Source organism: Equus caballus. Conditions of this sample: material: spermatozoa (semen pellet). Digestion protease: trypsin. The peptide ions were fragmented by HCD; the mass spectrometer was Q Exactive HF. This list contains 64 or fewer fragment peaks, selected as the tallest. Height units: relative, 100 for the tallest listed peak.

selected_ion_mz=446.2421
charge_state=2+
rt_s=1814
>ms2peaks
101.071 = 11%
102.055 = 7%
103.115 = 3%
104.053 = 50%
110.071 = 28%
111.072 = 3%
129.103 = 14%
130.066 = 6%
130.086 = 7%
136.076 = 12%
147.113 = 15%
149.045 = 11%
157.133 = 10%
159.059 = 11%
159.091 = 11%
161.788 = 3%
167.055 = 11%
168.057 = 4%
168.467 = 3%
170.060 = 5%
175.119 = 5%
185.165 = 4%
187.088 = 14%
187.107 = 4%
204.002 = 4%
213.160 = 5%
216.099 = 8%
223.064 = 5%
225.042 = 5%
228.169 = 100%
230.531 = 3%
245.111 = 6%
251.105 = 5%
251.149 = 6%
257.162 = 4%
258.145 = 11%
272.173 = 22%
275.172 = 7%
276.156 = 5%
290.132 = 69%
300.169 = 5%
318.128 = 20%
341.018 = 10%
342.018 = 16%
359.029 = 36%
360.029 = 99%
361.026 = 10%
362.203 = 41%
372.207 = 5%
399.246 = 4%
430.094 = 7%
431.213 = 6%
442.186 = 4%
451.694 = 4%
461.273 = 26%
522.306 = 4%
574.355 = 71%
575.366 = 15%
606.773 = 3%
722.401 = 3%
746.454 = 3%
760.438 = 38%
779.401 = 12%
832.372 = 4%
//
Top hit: MWLVSQK, probability 0.99
Formula: C41H66N10O10S | Monoisotopic mass: 890.4684 Da | Mass error: +1.4 ppm | Share of listed intensity explained: 42% | Backbone bonds with an ion: 6 of 6 | From protein: Maestro heat like repeat family member 2B (MROH2B, F7AX38) | Protein positions: 891-897 | Residues the ladder does not order: none
Annotated peaks:
m/z 574.355: y5
m/z 290.132: a2
m/z 104.053: imm M
m/z 362.203: y3
m/z 760.438: y6
m/z 461.273: y4
m/z 318.128: b2
m/z 147.113: y1
m/z 129.103: y1-H2O
m/z 258.145: y2-NH3
m/z 101.071: imm Q
m/z 159.091: imm W
m/z 130.086: y1-NH3
m/z 275.172: y2
m/z 431.213: b3
m/z 372.207: y6-NH3^2
m/z 257.162: y2-H2O